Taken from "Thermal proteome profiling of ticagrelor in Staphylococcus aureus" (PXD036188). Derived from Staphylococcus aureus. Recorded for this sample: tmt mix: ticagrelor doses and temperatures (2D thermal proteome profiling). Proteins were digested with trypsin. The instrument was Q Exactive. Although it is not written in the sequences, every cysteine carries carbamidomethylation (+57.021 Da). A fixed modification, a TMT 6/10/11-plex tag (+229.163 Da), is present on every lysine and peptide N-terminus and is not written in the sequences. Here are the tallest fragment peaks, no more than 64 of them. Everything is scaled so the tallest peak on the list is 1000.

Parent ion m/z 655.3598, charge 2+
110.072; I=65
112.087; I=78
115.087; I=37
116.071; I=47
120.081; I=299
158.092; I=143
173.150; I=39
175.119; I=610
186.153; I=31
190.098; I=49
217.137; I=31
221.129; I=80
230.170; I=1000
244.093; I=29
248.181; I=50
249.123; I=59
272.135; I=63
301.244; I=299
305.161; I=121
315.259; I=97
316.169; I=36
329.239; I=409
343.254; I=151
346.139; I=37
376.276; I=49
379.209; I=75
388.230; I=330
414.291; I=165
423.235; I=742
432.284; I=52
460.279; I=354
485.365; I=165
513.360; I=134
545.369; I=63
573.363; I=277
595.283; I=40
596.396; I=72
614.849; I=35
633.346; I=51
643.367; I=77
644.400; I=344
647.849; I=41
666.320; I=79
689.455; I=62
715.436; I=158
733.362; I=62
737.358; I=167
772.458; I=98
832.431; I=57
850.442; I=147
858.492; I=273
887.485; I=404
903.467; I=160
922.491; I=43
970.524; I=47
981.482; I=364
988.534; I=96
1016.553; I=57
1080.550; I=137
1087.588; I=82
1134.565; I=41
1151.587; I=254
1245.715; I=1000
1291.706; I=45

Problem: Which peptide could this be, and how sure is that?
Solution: VMLAAGDTFR
Confidence in the match: 0.99
Also possible: nothing close

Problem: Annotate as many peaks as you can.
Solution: 112.087 -> R-NH3 immonium | 120.081 -> F immonium | 158.092 -> y1-NH3 | 175.119 -> y1 | 221.129 -> TF-CO internal | 230.170 -> cleaved tag | 244.093 -> AGD internal | 249.123 -> TF internal | 301.244 -> a1 | 305.161 -> y2-NH3 | 316.169 -> MLA internal | 329.239 -> b1 | 423.235 -> y3 | 432.284 -> a2 | 460.279 -> b2 | 545.369 -> a3 | 573.363 -> b3 | 595.283 -> y5 | 644.400 -> b4 | 666.320 -> y6 | 715.436 -> b5 | 737.358 -> y7 | 772.458 -> b6 | 832.431 -> y8-H2O | 850.442 -> y8 | 887.485 -> b7 | 970.524 -> b8-H2O | 981.482 -> y9 | 988.534 -> b8

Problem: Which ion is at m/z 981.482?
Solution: The peak at m/z 981.482 belongs to y9, i.e. the last 9 residues (MLAAGDTFR), charge 1+.

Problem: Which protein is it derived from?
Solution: Signal recognition particle receptor FtsY (ftsY, A0ABD6JHV9), residues 217 to 226; number of other genes with the same peptide: 1.

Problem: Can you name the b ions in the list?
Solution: b1, b2, b3, b4, b5, b6, b7 and b8.

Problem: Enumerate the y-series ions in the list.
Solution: y1, y3, y5, y6, y7, y8 and y9.